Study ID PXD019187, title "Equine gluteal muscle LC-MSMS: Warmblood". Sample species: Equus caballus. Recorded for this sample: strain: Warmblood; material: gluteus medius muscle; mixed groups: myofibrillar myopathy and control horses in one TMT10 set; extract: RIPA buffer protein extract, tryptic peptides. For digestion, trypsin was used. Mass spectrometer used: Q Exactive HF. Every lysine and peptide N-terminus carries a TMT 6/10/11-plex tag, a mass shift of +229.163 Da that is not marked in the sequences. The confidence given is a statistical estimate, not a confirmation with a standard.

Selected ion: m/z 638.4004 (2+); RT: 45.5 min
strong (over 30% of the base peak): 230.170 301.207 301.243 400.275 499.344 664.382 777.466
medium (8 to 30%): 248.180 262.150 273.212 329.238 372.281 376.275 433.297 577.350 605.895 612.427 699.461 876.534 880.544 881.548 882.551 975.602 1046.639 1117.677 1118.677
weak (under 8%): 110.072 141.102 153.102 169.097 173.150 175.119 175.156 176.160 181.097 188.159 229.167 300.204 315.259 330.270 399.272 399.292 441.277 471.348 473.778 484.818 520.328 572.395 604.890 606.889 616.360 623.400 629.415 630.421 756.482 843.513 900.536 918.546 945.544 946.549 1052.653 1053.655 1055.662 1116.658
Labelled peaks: {"376.275": "y1 +K", "433.297": "y2 +G", "520.328": "y3 +S", "577.350": "y4 +G", "664.382": "y5 +S", "777.466": "y6 +I", "876.534": "y7 +V", "975.602": "y8 +V", "301.207": "b1 +A", "400.275": "b2 +V", "499.344": "b3 +V", "612.427": "b4 +I", "699.461": "b5 +S", "756.482": "b6 +G", "843.513": "b7 +S", "900.536": "b8 +G", "273.212": "a1", "372.281": "a2", "471.348": "a3", "230.170": "tag ion"}
ID: AVVISGSGK
Certainty: confident
Chemical formula: C51[13C]8H104N12[15N]2O16 | Calculated mass: 1274.7964 Da | Intensity explained: 59% | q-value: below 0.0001 | Protein: Delta(3,5)-Delta(2,4)-dienoyl-CoA isomerase, mitochondrial (ECH1, F6S8M6) | Species: Equus caballus